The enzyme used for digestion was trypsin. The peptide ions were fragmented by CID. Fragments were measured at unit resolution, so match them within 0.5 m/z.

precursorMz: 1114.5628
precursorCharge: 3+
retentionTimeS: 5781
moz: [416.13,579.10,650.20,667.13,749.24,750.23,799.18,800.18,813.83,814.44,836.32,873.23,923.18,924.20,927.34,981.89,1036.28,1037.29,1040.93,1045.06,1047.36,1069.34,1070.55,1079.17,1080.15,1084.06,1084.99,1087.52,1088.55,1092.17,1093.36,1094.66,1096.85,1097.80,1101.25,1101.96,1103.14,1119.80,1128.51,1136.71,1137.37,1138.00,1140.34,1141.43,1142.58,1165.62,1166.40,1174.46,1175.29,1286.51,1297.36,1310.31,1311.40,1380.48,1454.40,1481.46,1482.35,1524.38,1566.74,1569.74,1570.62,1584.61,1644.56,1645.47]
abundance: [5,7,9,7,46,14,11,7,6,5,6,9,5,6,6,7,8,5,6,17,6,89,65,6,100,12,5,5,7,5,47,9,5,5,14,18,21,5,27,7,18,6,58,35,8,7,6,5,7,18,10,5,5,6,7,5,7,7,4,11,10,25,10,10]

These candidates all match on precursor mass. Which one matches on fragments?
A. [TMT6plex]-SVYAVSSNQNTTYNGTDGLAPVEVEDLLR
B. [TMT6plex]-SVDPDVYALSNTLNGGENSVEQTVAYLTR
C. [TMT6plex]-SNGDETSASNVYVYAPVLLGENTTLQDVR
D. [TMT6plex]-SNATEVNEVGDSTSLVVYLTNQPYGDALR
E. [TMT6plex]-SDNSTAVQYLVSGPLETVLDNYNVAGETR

A fits best. Totals of matched b and y ions: 18 for A, 4 for B, 2 for C, 1 for D and 1 for E.

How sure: 99%
Peak annotations:
m/z 873.23: y7
m/z 1069.34: y9
m/z 1140.34: y10
m/z 1297.36: y24^2
m/z 416.13: b2
m/z 579.10: b3
m/z 650.20: b4
m/z 749.24: b5
m/z 836.32: b6
m/z 923.18: b7
m/z 1380.48: b11
m/z 1481.46: b12
m/z 1644.56: b13
m/z 1045.06: b18^2
m/z 1101.96: b19^2
m/z 1584.61: b28^2
m/z 1036.28: b18-H2O^2 or b18-NH3^2
m/z 1137.37: a9 or b20^2
m/z 750.23: b5+i
m/z 1141.43: y10+i
m/z 1645.47: b13+i